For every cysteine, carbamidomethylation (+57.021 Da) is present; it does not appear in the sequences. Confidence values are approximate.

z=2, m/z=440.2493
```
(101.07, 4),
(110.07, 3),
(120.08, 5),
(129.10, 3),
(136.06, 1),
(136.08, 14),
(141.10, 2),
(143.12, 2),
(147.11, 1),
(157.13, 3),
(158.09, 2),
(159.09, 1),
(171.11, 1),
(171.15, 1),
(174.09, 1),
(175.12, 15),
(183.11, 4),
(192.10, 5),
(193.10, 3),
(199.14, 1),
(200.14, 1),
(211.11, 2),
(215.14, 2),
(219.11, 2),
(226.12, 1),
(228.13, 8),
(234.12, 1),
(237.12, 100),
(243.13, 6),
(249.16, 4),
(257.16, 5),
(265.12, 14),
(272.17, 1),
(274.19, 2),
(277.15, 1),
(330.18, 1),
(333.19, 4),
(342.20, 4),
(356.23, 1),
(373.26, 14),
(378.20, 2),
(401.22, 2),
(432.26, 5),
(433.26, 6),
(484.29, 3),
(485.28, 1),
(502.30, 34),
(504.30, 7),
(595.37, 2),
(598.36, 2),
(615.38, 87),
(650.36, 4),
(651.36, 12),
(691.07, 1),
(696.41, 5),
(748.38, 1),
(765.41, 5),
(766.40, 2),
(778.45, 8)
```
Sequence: TYLEVVR
How sure: 99%
Mods: none; Formula: C40H66N10O12; Calculated mass: 878.4862 Da; Explained intensity: 74%; Bond coverage: 6 of 6; Species: Homo sapiens; Observed mass: 878.484 Da; Residues the ladder does not order: none
Fragment matches:
imm Y 136.08
y1-NH3 158.09
int(VV-CO) 171.15
y1 175.12
int(VV) 199.14
int(LE-CO) 215.14
a2 237.12
int(LE) 243.13
int(YL-CO) 249.16
y2-NH3 257.16
b2 265.12
y2 274.19
int(YL) 277.15
int(LEV) 342.20
y3-NH3 356.23
y3 373.26
b3 378.20
y4-H2O 484.29
y4 502.30
y5-NH3 598.36
y5 615.38
y6 778.45

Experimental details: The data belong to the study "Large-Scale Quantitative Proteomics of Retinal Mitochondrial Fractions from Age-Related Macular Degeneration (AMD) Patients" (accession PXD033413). The sample was prepared from Homo sapiens. Conditions of this sample: material: retinal pigment epithelium, organelle-enriched fraction; clinical group: no AMD (Minnesota Grading System stage 1). Protease for the digest: trypsin. Measurements were performed with Orbitrap Fusion Lumos as the instrument.